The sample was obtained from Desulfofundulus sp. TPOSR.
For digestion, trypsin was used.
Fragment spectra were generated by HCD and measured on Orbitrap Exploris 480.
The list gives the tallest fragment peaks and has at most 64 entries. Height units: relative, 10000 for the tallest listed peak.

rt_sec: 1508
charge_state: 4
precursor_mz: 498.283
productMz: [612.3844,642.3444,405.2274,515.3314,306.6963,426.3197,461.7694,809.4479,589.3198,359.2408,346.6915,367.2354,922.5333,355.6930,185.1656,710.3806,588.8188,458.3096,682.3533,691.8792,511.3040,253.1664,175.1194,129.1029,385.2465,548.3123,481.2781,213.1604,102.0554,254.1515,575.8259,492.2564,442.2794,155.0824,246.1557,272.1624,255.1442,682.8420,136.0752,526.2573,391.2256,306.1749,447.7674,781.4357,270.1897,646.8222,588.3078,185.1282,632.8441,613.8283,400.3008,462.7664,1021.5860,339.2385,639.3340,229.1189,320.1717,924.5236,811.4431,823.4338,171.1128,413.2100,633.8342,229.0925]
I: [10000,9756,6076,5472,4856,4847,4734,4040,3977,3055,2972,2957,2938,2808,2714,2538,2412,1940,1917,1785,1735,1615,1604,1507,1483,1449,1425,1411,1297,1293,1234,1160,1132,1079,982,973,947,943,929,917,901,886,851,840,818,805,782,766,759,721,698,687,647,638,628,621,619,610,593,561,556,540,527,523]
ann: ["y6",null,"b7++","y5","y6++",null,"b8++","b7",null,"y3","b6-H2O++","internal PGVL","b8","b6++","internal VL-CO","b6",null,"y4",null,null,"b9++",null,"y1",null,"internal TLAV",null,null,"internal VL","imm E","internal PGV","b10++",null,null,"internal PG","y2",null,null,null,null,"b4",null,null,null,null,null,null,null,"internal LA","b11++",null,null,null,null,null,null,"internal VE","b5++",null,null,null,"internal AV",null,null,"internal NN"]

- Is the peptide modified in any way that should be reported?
  Negative.

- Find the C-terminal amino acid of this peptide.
  Arginine (R)

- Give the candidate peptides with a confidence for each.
  MRHTLAVLVENNPGVLAR (0.99)